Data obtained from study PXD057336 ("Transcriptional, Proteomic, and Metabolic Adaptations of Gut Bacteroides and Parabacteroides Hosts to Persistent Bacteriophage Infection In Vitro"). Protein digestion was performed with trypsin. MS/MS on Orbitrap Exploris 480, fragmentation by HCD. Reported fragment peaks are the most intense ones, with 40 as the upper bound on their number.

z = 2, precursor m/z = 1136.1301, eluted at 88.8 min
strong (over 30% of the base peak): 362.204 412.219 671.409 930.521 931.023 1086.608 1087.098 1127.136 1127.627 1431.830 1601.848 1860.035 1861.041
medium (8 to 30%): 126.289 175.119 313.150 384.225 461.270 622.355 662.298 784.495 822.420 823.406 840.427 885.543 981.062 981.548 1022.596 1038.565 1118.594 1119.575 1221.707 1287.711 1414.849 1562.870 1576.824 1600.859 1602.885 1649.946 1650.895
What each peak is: 362.204: y3, 461.270: y4, 671.409: y6, 784.495: y7, 885.543: y8, 1022.596: y9, 1221.707: y11, 1431.830: y13, 1562.870: y14, 1860.035: y17, 930.521: y17++, 981.062: y18++, 1086.608: y20++, 412.219: b4, 622.355: b6, 840.427: b8, 1600.859: b15, 822.420: b8-H2O, 823.406: b8-NH3, 384.225: a4, 1127.136: parent-H2O++, 1127.627: parent-NH3++, 313.150: int. PNT, 931.023: y17++ iso1, 1861.041: y17 iso1
Interpretation: VPNTPLSMPLAQHTLPLVNTK 99%
Modifications: none | Chemical formula: C102H171N27O29S | Mass error: -0.0 ppm | Explained intensity: 73% | Cleavages seen: 13 of 20 | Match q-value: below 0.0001 | Observed mass: 2270.246 Da